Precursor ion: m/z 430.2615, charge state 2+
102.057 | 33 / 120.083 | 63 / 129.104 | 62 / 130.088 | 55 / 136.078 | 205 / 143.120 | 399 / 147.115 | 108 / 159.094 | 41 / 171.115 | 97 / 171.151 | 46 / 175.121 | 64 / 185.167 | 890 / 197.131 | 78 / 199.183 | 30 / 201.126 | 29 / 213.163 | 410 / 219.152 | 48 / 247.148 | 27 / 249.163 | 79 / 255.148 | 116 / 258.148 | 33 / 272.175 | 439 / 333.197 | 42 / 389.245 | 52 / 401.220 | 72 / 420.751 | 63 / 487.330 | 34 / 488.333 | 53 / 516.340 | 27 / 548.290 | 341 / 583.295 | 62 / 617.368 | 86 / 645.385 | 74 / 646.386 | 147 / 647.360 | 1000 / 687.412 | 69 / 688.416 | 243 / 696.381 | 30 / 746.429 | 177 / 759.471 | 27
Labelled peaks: 647.360 (y_5) | 185.167 (a_2) | 272.175 (y_2) | 213.163 (b_2) | 548.290 (y_4) | 746.429 (y_6) | 255.148 (y_2-NH3) | 401.220 (y_3) | 175.121 (y_1) | 120.083 (immonium F) | 219.152 (int. VF-CO) | 102.057 (immonium E) | 247.148 (int. VF)
Match: IVVFEPR 99%
PTMs: none; Formula: C41H66N10O10; Calculated monoisotopic mass: 858.4963 Da; Error: +14.1 ppm; Share of listed intensity explained: 62%; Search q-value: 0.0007

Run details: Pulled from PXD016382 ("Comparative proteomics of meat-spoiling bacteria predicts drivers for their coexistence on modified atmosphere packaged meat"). Sample conditions: material: bacterial cells; medium: meat simulation medium; time: exponential growth phase. The proteins had been digested by trypsin. Fragment spectra were generated by HCD and measured on Q Exactive HF-X.